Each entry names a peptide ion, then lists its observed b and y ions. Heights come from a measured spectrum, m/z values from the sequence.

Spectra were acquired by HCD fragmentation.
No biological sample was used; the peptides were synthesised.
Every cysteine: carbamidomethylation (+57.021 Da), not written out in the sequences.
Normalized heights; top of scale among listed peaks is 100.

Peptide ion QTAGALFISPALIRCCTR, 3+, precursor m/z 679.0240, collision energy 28
175.119	14 "y1+"
230.114	8 "b2+"
276.167	15 "y2+"
358.172	3 "b4+"
525.271	6 "y8++"
573.797	6 "y9++"
617.313	25 "y10++"
673.855	42 "y11++"
747.389	100 "y12++"
800.437	5 "b15++"
802.446	4 "b8+"
803.931	57 "y13++"
839.450	14 "y14++"
867.961	36 "y15++"
903.479	42 "y16++"
954.003	12 "y17++"
986.531	4 "b10+"

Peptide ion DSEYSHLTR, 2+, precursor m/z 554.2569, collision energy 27
175.119	18 "y1+"
203.066	31 "b2+"
263.658	10 "y4++"
276.167	36 "y2+"
307.174	14 "y5++"
332.109	49 "b3+"
388.706	56 "y6++"
389.251	32 "y3+"
453.227	48 "y7++"
495.172	8 "b4+"
496.743	86 "y8++"
526.310	53 "y4+"
582.204	5 "b5+"
613.342	100 "y5+"
719.263	7 "b6+"
776.405	62 "y6+"
832.347	7 "b7+"
905.448	19 "y7+"
933.395	4 "b8+"
992.480	1 "y8+"

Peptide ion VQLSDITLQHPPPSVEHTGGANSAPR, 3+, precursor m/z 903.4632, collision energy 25
175.119	1 "y1+"
228.134	51 "b2+"
272.172	2 "y2+"
341.218	13 "b3+"
428.250	3 "b4+"
430.241	1 "y4+"
484.239	11 "y10++"
543.277	6 "b5+"
544.284	2 "y5+"
548.760	3 "y11++"
598.294	2 "y12++"
656.361	4 "b6+"
672.342	3 "y7+"
690.337	4 "y14++"
729.364	12 "y8+"
738.863	16 "y15++"
757.404	3 "b14++"
757.409	3 "b7+"
787.390	100 "y16++"
830.411	14 "y9+"
855.919	22 "y17++"
919.948	10 "y18++"
939.989	5 "b17++"
967.470	6 "y10+"
976.490	9 "y19++"
990.513	6 "b18++"
998.552	5 "b9+"
1019.024	2 "b19++"
1027.014	21 "y20++"
1083.556	9 "y21++"
1096.513	4 "y11+"
1135.611	16 "b10+"
1141.070	8 "y22++"
1184.586	27 "y23++"
1219.109	1 "b24++"
1241.128	39 "y24++"
1379.666	3 "y14+"
1476.719	3 "y15+"
1573.772	8 "y16+"
1741.912	1 "b16+"

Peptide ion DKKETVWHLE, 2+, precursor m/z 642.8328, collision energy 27
148.060	46 "y1+"
244.129	23 "b2+"
261.145	28 "y2+"
398.203	32 "y3+"
501.267	14 "b4+"
512.764	56 "b8++"
521.272	39 "y8++"
569.306	96 "b9++"
584.283	22 "y4+"
585.319	100 "y9++"
602.314	8 "b5+"
683.351	14 "y5+"
701.383	10 "b6+"
784.399	21 "y6+"
887.462	17 "b7+"
913.441	57 "y7+"
1024.521	15 "b8+"
1041.536	62 "y8+"

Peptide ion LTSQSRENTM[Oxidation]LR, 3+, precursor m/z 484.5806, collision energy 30
175.119	4 "y1+"
215.139	12 "b2+"
288.203	1 "y2+"
468.240	1 "y7++"
511.756	10 "y8++"
536.286	1 "y4+"
575.785	9 "y9++"
619.301	100 "y10++"
639.311	1 "b11++"
650.329	1 "y5+"
669.825	73 "y11++"
779.372	1 "y6+"
916.448	1 "b8+"

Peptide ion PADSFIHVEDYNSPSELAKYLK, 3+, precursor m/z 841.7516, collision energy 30
147.113	36 "y1+"
169.097	44 "b2+"
260.197	17 "y2+"
284.124	45 "b3+"
371.156	20 "b4+"
384.687	30 "b7++"
423.260	21 "y3+"
434.222	10 "b8++"
476.279	10 "y8++"
498.743	12 "b9++"
518.225	25 "b5+"
524.805	85 "y9++"
551.355	18 "y4+"
556.256	45 "b10++"
568.322	34 "y10++"
622.392	20 "y5+"
631.309	22 "b6+"
637.788	8 "b11++"
694.810	36 "b12++"
706.875	8 "y12++"
735.476	19 "y6+"
738.326	28 "b13++"
768.367	23 "b7+"
828.909	10 "y14++"
864.519	11 "y7+"
867.436	29 "b8+"
878.444	11 "y15++"
946.973	33 "y16++"
951.551	28 "y8+"
996.479	17 "b9+"
1003.515	9 "y17++"
1048.604	100 "y9+"
1077.049	12 "y18++"
1111.505	22 "b10+"
1132.529	10 "b20++"
1135.636	28 "y10+"
1178.079	19 "y20++"
1213.597	19 "y21++"
1249.679	13 "y11+"
1274.569	16 "b11+"
1388.612	16 "b12+"
1412.742	8 "y12+"
1475.644	15 "b13+"

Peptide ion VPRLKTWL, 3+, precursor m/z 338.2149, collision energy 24
132.102	3 "y1+"
197.128	1 "b2+"
318.181	2 "y2+"
348.232	1 "b6++"
353.230	1 "b3+"
408.758	1 "y6++"
419.229	1 "y3+"
441.271	2 "b7++"
457.285	100 "y7++"
466.314	1 "b4+"
547.324	1 "y4+"
594.409	1 "b5+"
660.408	1 "y5+"
695.456	1 "b6+"
816.509	1 "y6+"

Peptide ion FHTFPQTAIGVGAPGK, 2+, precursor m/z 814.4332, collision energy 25
147.113	3 "y1+"
204.134	1 "y2+"
285.135	77 "b2+"
301.187	47 "y3+"
372.224	4 "y4+"
386.182	31 "b3+"
429.246	15 "y5+"
528.314	2 "y6+"
533.251	29 "b4+"
548.311	6 "y12++"
585.336	14 "y7+"
621.846	1 "y13++"
664.343	1 "b13++"
698.420	6 "y8+"
740.899	18 "y15++"
758.362	3 "b6+"
769.457	4 "y9+"
859.410	1 "b7+"
870.504	4 "y10+"
930.447	4 "b8+"
998.563	2 "y11+"
1043.531	11 "b9+"
1095.616	100 "y12+"
1100.552	3 "b10+"
1199.621	9 "b11+"
1242.684	34 "y13+"
1256.642	3 "b12+"
1327.679	32 "b13+"
1343.732	53 "y14+"
1481.754	1 "b15+"

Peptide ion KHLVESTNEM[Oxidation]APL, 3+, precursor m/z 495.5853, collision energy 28
132.102	4 "y1+"
229.155	100 "y2+"
266.161	2 "b2+"
300.192	6 "y3+"
304.182	1 "b5++"
347.698	1 "b6++"
379.245	4 "b3+"
398.222	1 "b7++"
447.227	1 "y4+"
455.243	4 "b8++"
478.314	5 "b4+"
519.764	24 "b9++"
576.270	2 "y5+"
593.282	49 "b10++"
607.356	5 "b5+"
628.801	34 "b11++"
677.327	2 "b12++"
694.388	1 "b6+"
795.436	2 "b7+"
909.479	3 "b8+"
1038.521	4 "b9+"

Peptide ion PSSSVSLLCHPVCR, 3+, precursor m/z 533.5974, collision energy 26
175.119	2 "y1+"
185.092	21 "b2+"
266.139	3 "y4++"
272.124	3 "b3+"
334.668	6 "y5++"
335.150	2 "y2+"
359.156	3 "b4+"
414.684	8 "y6++"
434.218	2 "y3+"
458.225	3 "b5+"
471.226	6 "y7++"
527.768	6 "y8++"
531.271	44 "y4+"
534.761	10 "b10++"
545.257	2 "b6+"
571.284	32 "y9++"
620.818	13 "y10++"
632.821	1 "b12++"
658.341	3 "b7+"
664.334	19 "y11++"
668.330	13 "y5+"
707.850	86 "y12++"
712.837	1 "b13++"
751.366	100 "y13++"
771.425	2 "b8+"
828.360	13 "y6+"
931.455	2 "b9+"
941.444	6 "y7+"
1054.528	2 "y8+"
1068.514	1 "b10+"
1141.561	4 "y9+"

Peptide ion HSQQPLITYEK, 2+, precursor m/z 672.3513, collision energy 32
147.113	48 "y1+"
225.098	100 "b2+"
276.155	38 "y2+"
289.638	11 "b5++"
346.180	14 "b6++"
353.157	16 "b3+"
402.722	5 "b7++"
432.247	2 "y7++"
439.219	37 "y3+"
453.246	15 "b8++"
481.215	65 "b4+"
540.266	72 "y4+"
578.268	3 "b5+"
653.350	19 "y5+"
691.352	31 "b6+"
766.435	4 "y6+"
804.436	34 "b7+"
863.487	81 "y7+"
905.484	21 "b8+"
991.546	10 "y8+"
1068.547	10 "b9+"
1119.604	22 "y9+"
1197.590	12 "b10+"
1206.636	47 "y10+"

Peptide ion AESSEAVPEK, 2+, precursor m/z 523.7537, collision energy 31
147.113	7 "y1+"
201.087	44 "b2+"
276.155	4 "y2+"
288.119	8 "b3+"
373.208	100 "y3+"
375.151	7 "b4+"
380.198	1 "y7++"
423.714	1 "y8++"
472.277	10 "y4+"
504.194	1 "b5+"
543.314	18 "y5+"
575.231	2 "b6+"
672.356	12 "y6+"
674.299	1 "b7+"
759.388	14 "y7+"
846.420	49 "y8+"
975.463	2 "y9+"